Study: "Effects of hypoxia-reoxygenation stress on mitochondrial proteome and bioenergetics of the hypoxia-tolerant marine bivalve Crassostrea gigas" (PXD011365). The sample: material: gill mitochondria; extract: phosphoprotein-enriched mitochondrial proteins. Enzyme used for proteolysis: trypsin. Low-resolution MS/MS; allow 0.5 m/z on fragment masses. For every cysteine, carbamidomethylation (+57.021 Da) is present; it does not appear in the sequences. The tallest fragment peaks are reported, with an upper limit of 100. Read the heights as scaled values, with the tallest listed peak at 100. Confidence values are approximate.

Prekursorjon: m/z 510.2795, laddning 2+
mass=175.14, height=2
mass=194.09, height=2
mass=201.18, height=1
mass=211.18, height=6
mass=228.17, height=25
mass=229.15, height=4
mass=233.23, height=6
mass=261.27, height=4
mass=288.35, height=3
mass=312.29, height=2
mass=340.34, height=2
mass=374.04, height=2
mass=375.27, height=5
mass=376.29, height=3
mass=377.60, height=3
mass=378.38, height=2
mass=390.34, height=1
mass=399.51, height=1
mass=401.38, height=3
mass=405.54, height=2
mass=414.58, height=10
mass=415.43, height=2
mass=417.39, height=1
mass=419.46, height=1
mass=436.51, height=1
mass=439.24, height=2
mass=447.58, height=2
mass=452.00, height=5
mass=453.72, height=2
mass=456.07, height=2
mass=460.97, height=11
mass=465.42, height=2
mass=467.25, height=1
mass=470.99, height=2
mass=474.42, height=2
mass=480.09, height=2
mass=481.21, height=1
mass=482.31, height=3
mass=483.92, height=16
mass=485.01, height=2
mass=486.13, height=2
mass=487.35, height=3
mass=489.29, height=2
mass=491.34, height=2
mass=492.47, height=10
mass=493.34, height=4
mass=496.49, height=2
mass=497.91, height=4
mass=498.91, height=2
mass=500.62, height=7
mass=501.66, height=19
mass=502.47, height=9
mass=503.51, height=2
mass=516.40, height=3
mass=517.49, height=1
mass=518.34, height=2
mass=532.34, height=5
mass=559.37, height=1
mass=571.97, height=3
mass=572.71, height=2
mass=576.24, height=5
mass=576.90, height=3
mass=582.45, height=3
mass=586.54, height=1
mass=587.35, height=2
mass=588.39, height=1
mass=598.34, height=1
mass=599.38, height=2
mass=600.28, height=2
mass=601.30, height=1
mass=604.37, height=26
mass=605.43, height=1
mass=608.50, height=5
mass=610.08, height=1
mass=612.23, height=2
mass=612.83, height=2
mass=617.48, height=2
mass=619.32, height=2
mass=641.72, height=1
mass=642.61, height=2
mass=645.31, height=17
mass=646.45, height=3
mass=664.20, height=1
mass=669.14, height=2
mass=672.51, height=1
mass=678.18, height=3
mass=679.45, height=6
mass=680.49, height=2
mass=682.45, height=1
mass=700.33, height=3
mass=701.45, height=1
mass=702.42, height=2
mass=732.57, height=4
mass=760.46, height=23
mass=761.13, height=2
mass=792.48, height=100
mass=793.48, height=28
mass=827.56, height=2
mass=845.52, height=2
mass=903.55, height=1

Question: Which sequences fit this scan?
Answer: VQFEVELR
Posterior probability: 99%

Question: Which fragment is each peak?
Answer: {"y1": 175.14, "b2-NH3": 211.18, "b2": 228.17, "y2": 288.35, "b3": 375.27, "y7++": 460.97, "b4-NH3": 487.35, "parent-H2O++": 501.66, "y4": 516.40, "y4 13C": 517.49, "y5": 645.31, "y5 13C": 646.45, "y6": 792.48, "y6 13C": 793.48, "b7-H2O": 827.56}

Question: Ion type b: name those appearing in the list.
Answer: b2 and b3.